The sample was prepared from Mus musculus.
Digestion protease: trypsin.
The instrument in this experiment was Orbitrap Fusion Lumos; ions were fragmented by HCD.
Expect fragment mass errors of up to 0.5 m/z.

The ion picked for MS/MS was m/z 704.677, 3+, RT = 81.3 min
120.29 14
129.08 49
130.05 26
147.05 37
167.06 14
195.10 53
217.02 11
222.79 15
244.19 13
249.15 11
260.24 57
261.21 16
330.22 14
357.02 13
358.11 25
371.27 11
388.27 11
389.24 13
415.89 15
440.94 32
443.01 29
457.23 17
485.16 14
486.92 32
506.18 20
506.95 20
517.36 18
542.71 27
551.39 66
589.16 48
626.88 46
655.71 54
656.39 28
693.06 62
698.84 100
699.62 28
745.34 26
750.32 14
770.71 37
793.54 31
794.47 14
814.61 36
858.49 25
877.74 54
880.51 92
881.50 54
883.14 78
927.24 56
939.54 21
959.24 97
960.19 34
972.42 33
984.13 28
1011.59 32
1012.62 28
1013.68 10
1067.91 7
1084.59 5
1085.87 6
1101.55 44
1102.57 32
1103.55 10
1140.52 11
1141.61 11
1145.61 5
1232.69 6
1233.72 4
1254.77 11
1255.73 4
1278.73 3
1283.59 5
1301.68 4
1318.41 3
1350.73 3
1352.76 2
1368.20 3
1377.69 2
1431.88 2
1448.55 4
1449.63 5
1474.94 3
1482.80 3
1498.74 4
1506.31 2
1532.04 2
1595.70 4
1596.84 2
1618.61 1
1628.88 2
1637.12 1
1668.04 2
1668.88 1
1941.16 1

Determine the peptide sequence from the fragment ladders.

From precursor m/z 704.677 and charge 3+, the neutral mass comes to 2111.009 Da.

y-ion series, C-terminus onward, starting at 19.018 (water plus a proton):
y1 147.05: +128.03 = K/Q
y2 260.24: +113.19 = L/I
y3 389.24: +129.00 = E
y4 517.36: +128.12 = K/Q
y6 793.54: +276.18 = a gap (could be E + F, or E + M(+15.99), or L/I + Y, in either order)
y7 880.51: +86.97 = S
y8 1011.59: +131.08 = M
y9 1140.52: +128.93 = E
y10 1254.77: +114.25 = N
y12 1498.74: +243.97 = a gap (could be D + E, or F + P, or L/I + M, or M(+15.99) + P, in either order)
What is left from the last y ion to MH+: 613.28 = a gap, left open

The b-ion series, read from the N-terminus, with a start of 1.007 (one proton):
b ion 485.16: +484.15 = a gap, left open
b ion 745.34: +260.18 = a gap (could be E + M, or F + L/I, or L/I + M(+15.99), or P + Y, in either order)
b ion 858.49: +113.15 = L/I
b ion 972.42: +113.93 = N
b ion 1101.55: +129.13 = E
b ion 1232.69: +131.14 = M
b ion 1448.55: +215.86 = a gap (could be C + L/I, or D + T, or E + S, in either order)
b ion 1595.70: +147.15 = F

Between the cleavages of b 485.16 and y 1498.74, by the precursor mass: 129.12 = E
Between the cleavages of b 745.34 and y 1498.74, by the precursor mass: 131.06 = M
Between the cleavages of b 1448.55 and y 793.54, by the precursor mass: 129.07 = E

Sequence with mass gaps: (484.15 Da)EMLNEMSEF(K/Q)EL(K/Q). Leu and Ile weigh the same, so both are written L.

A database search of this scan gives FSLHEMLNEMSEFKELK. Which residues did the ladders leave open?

- FSLH: calculated 484.243, observed 484.15
The peptide's calculated mass is 2111.007 Da.

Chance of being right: 0.99
Peak annotations: 129.08 (y1-H2O), 147.05 (y1), 195.10 (y3^2+), 260.24 (y2), 330.22 (b3-H2O), 371.27 (y3-H2O), 389.24 (y3), 440.94 (y7^2+), 485.16 (b4), 486.92 (b8^2+), 506.18 (y8^2+), 517.36 (y4), 551.39 (b9^2+), 589.16 (y14^3+), 626.88 (y15^3+), 655.71 (y16^3+), 698.84 (p-H2O^3+), 745.34 (b6), 750.32 (y12^2+), 793.54 (y6), 794.47 (y6 iso1), 814.61 (y13^2+), 858.49 (b7), 880.51 (y7), 881.50 (y7 iso1), 883.14 (y14^2+), 927.24 (b15^2+), 939.54 (y15^2+), 972.42 (b8), 1011.59 (y8), 1084.59 (b9-NH3), 1101.55 (b9), 1102.57 (b9 iso1), 1140.52 (y9), 1232.69 (b10), 1233.72 (b10 iso1), 1254.77 (y10), 1255.73 (y10 iso1), 1301.68 (b11-H2O), 1350.73 (y11-NH3), 1448.55 (b12), 1449.63 (b12 iso1), 1498.74 (y12), 1595.70 (b13), 1596.84 (b13 iso1)